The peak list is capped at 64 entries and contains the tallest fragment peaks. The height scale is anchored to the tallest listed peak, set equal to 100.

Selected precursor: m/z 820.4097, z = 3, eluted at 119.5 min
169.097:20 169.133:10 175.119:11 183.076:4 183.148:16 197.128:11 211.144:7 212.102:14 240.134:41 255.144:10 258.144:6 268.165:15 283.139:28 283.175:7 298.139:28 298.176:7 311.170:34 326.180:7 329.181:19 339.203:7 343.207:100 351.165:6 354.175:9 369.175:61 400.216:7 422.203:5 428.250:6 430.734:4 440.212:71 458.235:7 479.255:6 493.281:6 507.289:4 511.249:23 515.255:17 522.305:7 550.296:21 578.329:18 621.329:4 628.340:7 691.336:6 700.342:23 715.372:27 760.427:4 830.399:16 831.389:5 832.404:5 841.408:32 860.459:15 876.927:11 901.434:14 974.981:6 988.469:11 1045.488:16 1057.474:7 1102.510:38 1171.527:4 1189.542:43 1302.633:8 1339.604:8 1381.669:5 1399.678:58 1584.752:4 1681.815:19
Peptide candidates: {"(ac)-SAPAAAPVAPGGAPLSGGSADSLGDPAR": 0.99}
Elemental formula: C104H167N31O38 | Explained intensity: 85% | Taxon: Chlamydomonas reinhardtii
Fragment annotation: 169.097 -> internal AP; 169.133 -> internal PV-CO; 175.119 -> y(1); 183.076 -> b(2)-H2O; 183.148 -> internal PL-CO; 197.128 -> internal PV; 211.144 -> internal PL; 212.102 -> internal PGG; 240.134 -> internal APA; 258.144 -> internal LSG; 268.165 -> internal APV; 283.139 -> internal APGG; 298.139 -> b(3); 298.176 -> internal PLS; 311.170 -> internal APAA; 326.180 -> y(3)-NH3; 339.203 -> internal AAPV; 343.207 -> y(3); 351.165 -> b(4)-H2O; 369.175 -> b(4); 422.203 -> b(5)-H2O; 440.212 -> b(5); 458.235 -> y(4); 507.289 -> internal PAAAPV; 511.249 -> b(6); 515.255 -> y(5); 628.340 -> y(6); 691.336 -> y(15)-H2O^2+; 700.342 -> y(15)^2+; 715.372 -> y(7); 830.399 -> y(8); 832.404 -> y(19)-H2O^2+; 841.408 -> y(19)^2+; 876.927 -> y(20)^2+; 901.434 -> y(9); 974.981 -> y(22)^2+; 988.469 -> y(10); 1045.488 -> y(11); 1102.510 -> y(12); 1171.527 -> y(13)-H2O; 1189.542 -> y(13); 1302.633 -> y(14); 1381.669 -> y(15)-H2O; 1399.678 -> y(15); 1584.752 -> y(18); 1681.815 -> y(19)

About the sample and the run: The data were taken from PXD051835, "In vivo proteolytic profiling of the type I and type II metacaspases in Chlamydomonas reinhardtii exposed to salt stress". Material from Chlamydomonas reinhardtii was analysed. Sample details: material: cells; extract: N-terminal peptides enriched by strong cation exchange; mix: wild type (light label) and metacaspase mutant (heavy label). The peptides come from proteins digested with trypsin. How were the spectra acquired? On Q Exactive HF, using HCD.